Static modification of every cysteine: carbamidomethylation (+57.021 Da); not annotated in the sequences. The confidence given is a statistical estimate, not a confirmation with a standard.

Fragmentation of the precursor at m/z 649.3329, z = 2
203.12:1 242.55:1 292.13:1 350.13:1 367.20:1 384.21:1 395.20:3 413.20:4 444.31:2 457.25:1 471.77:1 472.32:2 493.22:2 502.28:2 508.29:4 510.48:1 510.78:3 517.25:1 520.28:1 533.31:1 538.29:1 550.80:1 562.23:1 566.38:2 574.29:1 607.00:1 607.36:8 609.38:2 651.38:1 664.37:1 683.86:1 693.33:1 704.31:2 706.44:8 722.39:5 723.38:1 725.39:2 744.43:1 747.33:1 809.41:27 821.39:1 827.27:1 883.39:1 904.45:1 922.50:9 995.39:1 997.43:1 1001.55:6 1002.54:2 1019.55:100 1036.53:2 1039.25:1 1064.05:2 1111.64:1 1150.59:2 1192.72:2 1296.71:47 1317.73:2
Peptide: FMPLSDVLYGR, probability 99%
Formula: C60H92N14O16S | Precursor error: -1.8 ppm | Intensity explained: 57% | Bond coverage: 8 of 10 | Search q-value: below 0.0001
Fragment annotation:
ion	m/z
y3+	395.20
y4+	508.29
y5+	607.36
y6+	722.39
y7+	809.41
y8+	922.50
y9+	1019.55
y10+	1150.59
y9-H2O+	1001.55
y9-NH3+	1002.54

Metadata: The sample is from Homo sapiens. Protein cleavage by trypsin. Instrument = maXis.